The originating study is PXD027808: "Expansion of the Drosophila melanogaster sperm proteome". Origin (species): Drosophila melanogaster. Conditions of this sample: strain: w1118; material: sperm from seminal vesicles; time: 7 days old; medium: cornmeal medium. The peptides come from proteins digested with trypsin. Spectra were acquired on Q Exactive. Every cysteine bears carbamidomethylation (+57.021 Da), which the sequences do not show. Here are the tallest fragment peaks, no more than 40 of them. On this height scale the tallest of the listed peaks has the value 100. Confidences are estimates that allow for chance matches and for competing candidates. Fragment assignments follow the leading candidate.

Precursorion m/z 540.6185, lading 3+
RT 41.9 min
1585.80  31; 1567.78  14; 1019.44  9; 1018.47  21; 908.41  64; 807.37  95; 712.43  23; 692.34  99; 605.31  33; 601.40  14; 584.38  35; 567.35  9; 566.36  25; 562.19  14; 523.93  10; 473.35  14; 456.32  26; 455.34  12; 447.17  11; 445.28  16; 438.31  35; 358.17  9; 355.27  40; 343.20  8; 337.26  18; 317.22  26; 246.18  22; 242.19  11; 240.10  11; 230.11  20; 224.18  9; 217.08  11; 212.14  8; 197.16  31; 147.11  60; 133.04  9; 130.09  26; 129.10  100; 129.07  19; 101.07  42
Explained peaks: 129.10: y1-H2O; 692.34: y6; 807.37: y7; 908.41: y8; 147.11: y1; 101.07: Imm-Q; 355.27: b3; 584.38: b5; 438.31: b4-H2O; 605.31: y5; 456.32: b4; 317.22: y3; 130.09: y1-NH3; 566.36: b5-H2O; 712.43: b6; 246.18: y2; 1018.47: y9-H2O; 230.11: int(TQ); 337.26: b3-H2O; 445.28: y4; 217.08: int(TD); 447.17: int(SCQA); 242.19: b2; 358.17: int(TQQ); 133.04: Imm-C(cam); 1019.44: y9-NH3; 567.35: b5-NH3; 224.18: b2-H2O; 343.20: int(LTQ)
Peptide call: KLLTQQTDSCQAVK
Estimated confidence: 99%
Modifications: only the fixed ones; Calculated monoisotopic mass: 1618.8349 Da; Backbone bonds with an ion: 12 of 13